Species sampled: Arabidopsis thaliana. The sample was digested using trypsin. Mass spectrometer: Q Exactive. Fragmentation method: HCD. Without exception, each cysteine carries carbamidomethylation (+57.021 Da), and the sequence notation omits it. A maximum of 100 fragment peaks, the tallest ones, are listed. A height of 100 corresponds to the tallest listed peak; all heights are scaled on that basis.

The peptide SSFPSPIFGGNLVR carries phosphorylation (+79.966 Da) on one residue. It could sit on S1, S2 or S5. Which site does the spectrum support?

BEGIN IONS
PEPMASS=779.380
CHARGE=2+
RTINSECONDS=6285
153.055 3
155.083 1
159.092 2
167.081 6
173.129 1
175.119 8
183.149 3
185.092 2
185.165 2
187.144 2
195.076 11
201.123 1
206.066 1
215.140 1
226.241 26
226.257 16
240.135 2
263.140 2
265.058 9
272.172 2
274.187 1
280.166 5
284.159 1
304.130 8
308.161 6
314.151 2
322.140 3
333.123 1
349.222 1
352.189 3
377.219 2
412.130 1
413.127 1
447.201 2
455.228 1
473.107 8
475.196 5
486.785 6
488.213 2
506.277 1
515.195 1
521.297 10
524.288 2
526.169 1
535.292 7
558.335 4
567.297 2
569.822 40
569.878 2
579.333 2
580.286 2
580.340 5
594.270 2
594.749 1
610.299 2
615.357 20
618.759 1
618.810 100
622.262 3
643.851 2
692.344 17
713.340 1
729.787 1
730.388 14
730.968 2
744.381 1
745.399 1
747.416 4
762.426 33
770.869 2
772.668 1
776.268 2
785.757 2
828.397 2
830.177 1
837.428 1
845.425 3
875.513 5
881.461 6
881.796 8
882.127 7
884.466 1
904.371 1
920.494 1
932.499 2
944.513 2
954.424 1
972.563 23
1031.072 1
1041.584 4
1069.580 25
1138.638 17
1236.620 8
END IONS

On the basis of y11(2+) at 618.810, y12(2+) at 692.344 and y11 at 1236.620, the site that fits is S5, not S2. Judged by y11(2+) at 618.810, y12(2+) at 692.344 and y11 at 1236.620, the fit is to S5 and not to S1. S5 bears the modification, and the peptide is SSFPS[+79.9663]PIFGGNLVR.

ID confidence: 99%
Fragment annotation: 175.119 is y1 | 274.187 is y2 | 558.335 is y5 | 615.357 is y6 | 762.426 is y7 | 875.513 is y8 | 972.563 is y9 | 486.785 is y9(2+) | 1236.620 is y11 | 618.810 is y11(2+) | 692.344 is y12(2+) | 322.140 is b3 | 745.399 is y7-NH3 | 1041.584 is y10-H3PO4 | 521.297 is y10-H3PO4(2+) | 1138.638 is y11-H3PO4 | 569.822 is y11-H3PO4(2+) | 610.299 is y11-NH3(2+) | 304.130 is b3-H2O | 488.213 is b5-H3PO4 | 845.425 is b8-H3PO4 | 730.388 is prec-H3PO4(2+) | 770.869 is prec-NH3(2+) | 265.058 is int(PS[+79.9663]) | 412.130 is int(FPS[+79.9663]) | 475.196 is int(PS[+79.9663]PI) | 622.262 is int(PS[+79.9663]PIF)